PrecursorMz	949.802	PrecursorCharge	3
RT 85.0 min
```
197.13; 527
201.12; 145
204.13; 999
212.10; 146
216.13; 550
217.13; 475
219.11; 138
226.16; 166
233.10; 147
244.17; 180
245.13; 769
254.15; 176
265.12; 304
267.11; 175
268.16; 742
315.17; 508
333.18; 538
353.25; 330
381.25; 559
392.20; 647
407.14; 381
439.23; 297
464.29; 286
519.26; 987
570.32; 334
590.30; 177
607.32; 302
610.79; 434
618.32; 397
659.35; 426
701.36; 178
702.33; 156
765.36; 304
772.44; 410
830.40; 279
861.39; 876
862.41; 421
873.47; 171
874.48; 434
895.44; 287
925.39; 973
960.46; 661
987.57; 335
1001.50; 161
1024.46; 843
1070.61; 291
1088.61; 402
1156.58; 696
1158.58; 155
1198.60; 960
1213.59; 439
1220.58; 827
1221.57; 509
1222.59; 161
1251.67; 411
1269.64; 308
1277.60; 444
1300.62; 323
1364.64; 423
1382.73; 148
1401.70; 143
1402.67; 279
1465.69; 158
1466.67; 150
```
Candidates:
* SKPFFPGLITYMTSGPVVC(cam)M(ox)VWEGK (prob. 99%)
PTMs: carbamidomethylation on C19 and oxidation on M20
Elemental formula: C132H199N29O35S3
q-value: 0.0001
Protein: Nucleoside diphosphate kinase (DPMN_116739, A0A9D4KPC5)
Location: 59-83
Protein's organism: Dreissena polymorpha
Precursor neutral mass: 2846.384 Da
Identified fragments:
  197.13 PV internal
  204.13 y2
  216.13 b2
  217.13 PF-CO internal
  226.16 KP internal
  233.10 MT internal
  245.13 PF internal
  254.15 GPV internal
  265.12 TY internal
  268.16 PGL internal
  315.17 y3-H2O
  333.18 y3
  381.25 PGLI internal
  392.20 PFF internal
  407.14 VC(cam)M(ox) internal
  519.26 y4
  590.30 b5-NH3
  607.32 b5
  610.79 y10++
  618.32 y5
  659.35 PFFPGL internal
  701.36 y6-CH4SO
  702.33 PVVC(cam)M(ox)V internal
  765.36 y6
  861.39 y7-CH4SO
  874.48 b8
  925.39 y7
  960.46 y8-CH4SO
  987.57 b9
  1024.46 y8
  1088.61 b10
  1156.58 y10-CH4SO
  1220.58 y10
  1251.67 b11
  1277.60 y11
  1364.64 y12
  1382.73 b12

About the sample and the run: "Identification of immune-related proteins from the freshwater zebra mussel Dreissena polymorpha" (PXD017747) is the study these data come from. Organism of origin: Dreissena polymorpha. The peptides come from proteins digested with trypsin. The instrument used was Q Exactive HF.